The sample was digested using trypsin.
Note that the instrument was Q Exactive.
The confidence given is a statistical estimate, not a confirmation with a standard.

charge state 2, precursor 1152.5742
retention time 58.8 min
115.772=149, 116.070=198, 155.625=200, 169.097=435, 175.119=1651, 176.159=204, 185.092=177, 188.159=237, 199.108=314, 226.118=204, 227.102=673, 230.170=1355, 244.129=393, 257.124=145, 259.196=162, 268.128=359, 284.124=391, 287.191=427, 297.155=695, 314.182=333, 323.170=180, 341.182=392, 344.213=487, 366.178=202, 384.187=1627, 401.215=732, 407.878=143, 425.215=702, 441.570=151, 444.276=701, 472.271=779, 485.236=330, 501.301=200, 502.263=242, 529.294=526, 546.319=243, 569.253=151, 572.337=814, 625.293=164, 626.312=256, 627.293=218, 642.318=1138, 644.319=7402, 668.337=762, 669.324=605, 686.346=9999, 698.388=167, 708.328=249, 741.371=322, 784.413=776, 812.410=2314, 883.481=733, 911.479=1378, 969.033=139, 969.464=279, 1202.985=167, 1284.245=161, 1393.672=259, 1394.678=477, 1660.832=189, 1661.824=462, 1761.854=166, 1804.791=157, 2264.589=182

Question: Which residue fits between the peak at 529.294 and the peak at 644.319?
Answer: A difference of 115.025 is observed; it matches aspartate (D), residue mass 115.027.

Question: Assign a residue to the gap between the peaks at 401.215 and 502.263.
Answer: The gap equals 101.048 and corresponds to threonine (T), which has a residue mass of 101.048.

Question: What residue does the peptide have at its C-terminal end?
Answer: Arginine, i.e. R.

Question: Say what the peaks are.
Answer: 175.119 is y1, 401.215 is y3, 502.263 is y4, 686.346 is y6, 969.464 is y9, 1393.672 is y13, 1660.832 is y16, 287.191 is b1, 344.213 is b2, 472.271 is b3, 529.294 is b4, 644.319 is b5, 741.371 is b6, 812.410 is b7, 911.479 is b8, 384.187 is y3-NH3, 485.236 is y4-NH3, 668.337 is y6-H2O, 669.324 is y6-NH3, 626.312 is b5-H2O, 627.293 is b5-NH3, 259.196 is a1, 444.276 is a3, 501.301 is a4, 784.413 is a7, 883.481 is a8, 169.097 is internal PA, 185.092 is internal PS, 199.108 is internal TP, 226.118 is internal QP, 227.102 is internal PE, 257.124 is internal QQ, 284.124 is internal DPA, 297.155 is internal PAQ, 425.215 is internal PAQQ, 569.253 is internal PADPST, 230.170 is whole tag

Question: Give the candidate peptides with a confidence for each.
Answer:
  [TMT6plex]-GGQGDPAVPAQQPADPSTPER [almost certain, 99%]

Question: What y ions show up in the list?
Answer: y1, y3, y4, y6, y9, y13 and y16.

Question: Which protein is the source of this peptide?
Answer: Zinc finger protein 185 (ZNF185, O15231), residues 430 to 450.

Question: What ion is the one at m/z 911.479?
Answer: m/z 911.479 is b8: the first 8 residues (GGQGDPAV), charge 1+.

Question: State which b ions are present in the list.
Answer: b1, b2, b3, b4, b5, b6, b7 and b8.